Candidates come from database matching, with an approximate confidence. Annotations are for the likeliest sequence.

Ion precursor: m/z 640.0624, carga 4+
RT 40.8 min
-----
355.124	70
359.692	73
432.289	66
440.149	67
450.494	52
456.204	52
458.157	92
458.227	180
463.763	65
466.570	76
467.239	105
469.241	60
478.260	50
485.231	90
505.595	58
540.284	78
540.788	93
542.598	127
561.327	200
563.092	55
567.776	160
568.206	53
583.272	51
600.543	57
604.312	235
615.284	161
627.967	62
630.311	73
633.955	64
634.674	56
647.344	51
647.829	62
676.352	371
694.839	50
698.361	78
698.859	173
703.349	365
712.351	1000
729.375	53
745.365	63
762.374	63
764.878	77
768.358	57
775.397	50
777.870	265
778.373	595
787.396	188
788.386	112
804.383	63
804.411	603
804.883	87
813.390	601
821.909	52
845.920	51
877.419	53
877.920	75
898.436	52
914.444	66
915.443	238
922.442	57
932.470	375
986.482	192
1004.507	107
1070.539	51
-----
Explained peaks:
m/z 432.289: y4
m/z 458.227: y8-NH3(2+)
m/z 540.284: b9(2+)
m/z 540.788: b9(2+) isotope
m/z 542.598: b14(3+)
m/z 561.327: y5
m/z 567.776: y10(2+)
m/z 604.312: b10(2+)
m/z 615.284: b5
m/z 627.967: b16(3+)
m/z 647.829: b11(2+)
m/z 676.352: y6
m/z 703.349: b12-H2O(2+)
m/z 712.351: b12(2+)
m/z 777.870: b13(2+)
m/z 804.383: b21(3+)
m/z 804.411: y7
m/z 804.883: b14-NH3(2+)
m/z 813.390: b14(2+)
m/z 877.419: b15(2+)
m/z 877.920: b15(2+) isotope
m/z 915.443: y16(2+)
m/z 932.470: y8
m/z 986.482: y9-NH3
Matches:
- TRDNQIHTLQSEMAQQDETIAK (very high)
Modified residues: none | Formula: C104H173N33O40S | Calculated monoisotopic mass: 2556.2238 Da | Explained intensity: 63% | Cleavages seen: 13 of 21 | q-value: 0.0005 | Stretches of unproven order: T1-Q5, H7-L9, T19-A21

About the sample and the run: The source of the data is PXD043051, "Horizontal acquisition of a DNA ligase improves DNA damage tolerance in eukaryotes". Taxonomy: Adineta vaga. Sample conditions: material: whole animal soluble protein extract. The protease used was trypsin. Run on timsTOF Pro.